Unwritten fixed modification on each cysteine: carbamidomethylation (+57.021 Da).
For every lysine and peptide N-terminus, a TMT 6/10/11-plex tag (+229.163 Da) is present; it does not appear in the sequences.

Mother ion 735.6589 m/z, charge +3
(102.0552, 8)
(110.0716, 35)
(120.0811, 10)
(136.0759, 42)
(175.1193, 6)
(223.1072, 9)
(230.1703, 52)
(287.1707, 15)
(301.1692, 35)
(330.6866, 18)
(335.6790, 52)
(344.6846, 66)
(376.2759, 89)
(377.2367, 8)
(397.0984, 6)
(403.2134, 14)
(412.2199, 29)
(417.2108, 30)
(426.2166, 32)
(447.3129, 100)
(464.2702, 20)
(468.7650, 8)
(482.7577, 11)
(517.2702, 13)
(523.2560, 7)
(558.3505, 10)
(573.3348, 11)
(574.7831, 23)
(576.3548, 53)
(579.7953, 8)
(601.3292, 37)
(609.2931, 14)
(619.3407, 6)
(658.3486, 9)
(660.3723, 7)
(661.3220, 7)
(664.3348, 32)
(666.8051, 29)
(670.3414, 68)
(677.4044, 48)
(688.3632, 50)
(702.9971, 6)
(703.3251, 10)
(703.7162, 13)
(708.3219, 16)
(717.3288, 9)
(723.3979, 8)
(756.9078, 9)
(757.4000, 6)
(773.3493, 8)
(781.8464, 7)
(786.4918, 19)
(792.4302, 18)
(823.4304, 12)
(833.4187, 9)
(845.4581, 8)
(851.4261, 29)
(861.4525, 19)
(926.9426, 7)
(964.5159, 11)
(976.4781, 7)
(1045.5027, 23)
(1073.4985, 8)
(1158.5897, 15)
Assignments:
- 376.2759: y1 +K
- 447.3129: y2 +A
- 576.3548: y3 +E
- 677.4044: y4 +T
- 792.4302: y5 +D
- 377.2367: b1 +F
- 464.2702: b2 +S
- 601.3292: b3 +H
- 301.1692: b3²⁺
- 688.3632: b4 +S
- 344.6846: b4²⁺
- 851.4261: b5 +Y
- 426.2166: b5²⁺
- 964.5159: b6 +L
- 482.7577: b6²⁺
- 558.3505: y3-H2O
- 660.3723: y4-NH3
- 861.4525: y6-H3PO4
- 976.4781: y7-H3PO4
- 335.6790: b4-H2O²⁺
- 833.4187: b5-H2O
- 417.2108: b5-H2O²⁺
- 517.2702: b7-H3PO4²⁺
- 574.7831: b8-H3PO4²⁺
- 573.3348: a3
- 823.4304: a5
- 702.9971: precursor-H3PO4³⁺
- 102.0552: Imm-E
- 110.0716: Imm-H
- 120.0811: Imm-F
- 136.0759: Imm-Y
- 230.1703: intact tag
- 703.3251: precursor-H3PO4³⁺ M+1
Interpretation: FSHSYLS[+79.9663]DS[+79.9663]DTEAK - 99%
Mods: phosphorylation on S7 and phosphorylation on S9
Molecular formula: C84[13C]8H141N19[15N]2O37P2
Theoretical neutral mass: 2203.9482 Da
Precursor error: +3.0 ppm
Share of listed intensity explained: 69%
Bonds covered: 11 of 13
Source protein: Unconventional myosin-XVIIIa (Myo18a, Q9JMH9)
Protein's organism: Mus musculus
Neutral mass: 2203.955 Da

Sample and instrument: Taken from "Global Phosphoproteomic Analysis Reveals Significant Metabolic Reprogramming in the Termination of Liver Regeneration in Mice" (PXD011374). Sample species: Mus musculus. The sample: material: liver; extract: phosphopeptides (IMAC enrichment). Proteins were digested with trypsin. Instrument = Q Exactive Plus; fragmentation = HCD.